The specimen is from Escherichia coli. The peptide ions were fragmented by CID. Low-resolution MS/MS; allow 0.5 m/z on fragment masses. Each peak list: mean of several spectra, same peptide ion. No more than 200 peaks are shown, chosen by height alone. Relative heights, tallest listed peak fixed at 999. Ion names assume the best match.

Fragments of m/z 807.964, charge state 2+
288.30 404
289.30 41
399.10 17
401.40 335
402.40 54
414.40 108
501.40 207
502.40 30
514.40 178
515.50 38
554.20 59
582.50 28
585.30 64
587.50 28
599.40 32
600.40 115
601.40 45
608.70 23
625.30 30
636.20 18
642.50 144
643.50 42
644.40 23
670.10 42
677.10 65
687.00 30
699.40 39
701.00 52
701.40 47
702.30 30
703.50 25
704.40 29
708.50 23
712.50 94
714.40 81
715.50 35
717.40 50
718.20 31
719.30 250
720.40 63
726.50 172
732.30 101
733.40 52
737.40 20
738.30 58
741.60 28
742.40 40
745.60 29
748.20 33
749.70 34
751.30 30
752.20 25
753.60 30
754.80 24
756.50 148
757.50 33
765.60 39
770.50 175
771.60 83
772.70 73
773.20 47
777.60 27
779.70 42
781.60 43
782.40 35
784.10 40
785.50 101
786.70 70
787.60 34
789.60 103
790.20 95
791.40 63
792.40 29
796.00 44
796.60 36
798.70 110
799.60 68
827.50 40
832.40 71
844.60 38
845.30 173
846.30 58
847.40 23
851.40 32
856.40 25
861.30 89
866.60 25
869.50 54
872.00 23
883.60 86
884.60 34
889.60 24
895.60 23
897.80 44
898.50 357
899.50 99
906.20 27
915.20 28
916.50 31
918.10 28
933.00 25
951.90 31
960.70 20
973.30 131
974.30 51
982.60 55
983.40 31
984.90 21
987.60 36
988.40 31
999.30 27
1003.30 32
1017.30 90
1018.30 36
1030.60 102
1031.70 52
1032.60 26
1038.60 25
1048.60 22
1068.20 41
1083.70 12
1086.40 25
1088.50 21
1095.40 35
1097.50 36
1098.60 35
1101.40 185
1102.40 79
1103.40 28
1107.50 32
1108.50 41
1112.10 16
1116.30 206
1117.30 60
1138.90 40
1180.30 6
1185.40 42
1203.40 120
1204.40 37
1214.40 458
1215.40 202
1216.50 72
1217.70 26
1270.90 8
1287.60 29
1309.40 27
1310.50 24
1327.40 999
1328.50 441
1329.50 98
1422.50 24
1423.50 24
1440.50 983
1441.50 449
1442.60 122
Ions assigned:
y2	288.30
y3	401.40
y4	514.40
y5	642.50
y6	770.50
y7	883.60
y8	1030.60
y11	1287.60
b4	399.10
b6	585.30
b7	732.30
b8	845.30
b9	973.30
b11	1214.40
b12	1327.40
b13	1440.50
b7-H2O	714.40
b10 or y9	1101.40
precursor-H2O++	798.70
y3 M+1	402.40
y4 M+1	515.50
y5 M+1	643.50
b7-H2O M+1	715.50
b7 M+1	733.40
y6 M+1	771.60
b8 M+1	846.30
y7 M+1	884.60
b9 M+1	974.30
y8 M+1	1031.70
b11 M+1	1215.40
b12 M+1	1328.50
b13 M+1	1441.50
Ranked matches:
* DVIADAFLQQILLR (confidence 99%)
Modified residues: none
Molecular formula: C74H123N19O21
Intensity explained: 50%
Cleavages seen: 10 of 13
Protein: Isocitrate dehydrogenase [NADP] (icd, P08200)
Location: 279-292
Protein's organism: Escherichia coli